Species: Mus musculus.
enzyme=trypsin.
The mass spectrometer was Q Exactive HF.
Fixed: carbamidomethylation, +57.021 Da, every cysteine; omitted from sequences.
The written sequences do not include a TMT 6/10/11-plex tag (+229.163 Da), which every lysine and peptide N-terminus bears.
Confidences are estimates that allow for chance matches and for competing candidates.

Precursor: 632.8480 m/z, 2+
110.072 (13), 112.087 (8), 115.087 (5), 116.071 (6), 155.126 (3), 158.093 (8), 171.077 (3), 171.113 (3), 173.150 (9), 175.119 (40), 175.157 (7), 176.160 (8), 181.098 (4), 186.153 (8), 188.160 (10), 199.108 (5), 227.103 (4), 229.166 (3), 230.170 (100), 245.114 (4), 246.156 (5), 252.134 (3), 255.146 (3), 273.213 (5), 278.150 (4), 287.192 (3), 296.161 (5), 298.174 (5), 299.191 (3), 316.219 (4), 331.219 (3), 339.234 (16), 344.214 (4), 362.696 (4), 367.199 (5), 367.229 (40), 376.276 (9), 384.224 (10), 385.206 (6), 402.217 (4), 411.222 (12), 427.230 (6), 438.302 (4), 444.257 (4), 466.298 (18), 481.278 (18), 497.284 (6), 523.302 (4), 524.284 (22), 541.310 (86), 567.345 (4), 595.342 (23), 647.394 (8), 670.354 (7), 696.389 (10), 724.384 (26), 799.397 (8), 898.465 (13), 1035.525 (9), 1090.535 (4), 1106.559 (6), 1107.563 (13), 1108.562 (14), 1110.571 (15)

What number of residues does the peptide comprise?
A total of 9 residues.

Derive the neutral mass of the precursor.
1263.681 Da [(m/z − 1.00728) × 2].

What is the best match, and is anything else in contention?
HVEEPPTAR, 0.99

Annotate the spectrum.
110.07: imm. H, 112.09: imm. R-NH3, 158.09: y1-NH3, 171.11: internal-PT-CO, 175.12: y1, 181.10: internal-PT-H2O, 199.11: internal-PT, 227.10: internal-EP, 230.17: whole tag, 246.16: y2, 278.15: internal-PPT-H2O, 296.16: internal-PPT, 339.23: a1, 362.70: b4++, 367.20: internal-PPTA, 367.23: b1, 402.22: b5-H2O++, 411.22: b5++, 427.23: y4-NH3, 438.30: a2, 444.26: y4, 466.30: b2, 523.30: y5-H2O, 524.28: y5-NH3, 541.31: y5, 567.35: a3, 595.34: b3, 670.35: y6, 696.39: a4, 724.38: b4, 799.40: y7, 898.47: y8

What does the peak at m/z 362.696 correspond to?
What appears at m/z 362.696 is b4++, namely the first 4 residues (HVEE), charge 2+.

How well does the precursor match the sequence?
By calculation the m/z is 632.8460, which means an error of +3.2 ppm.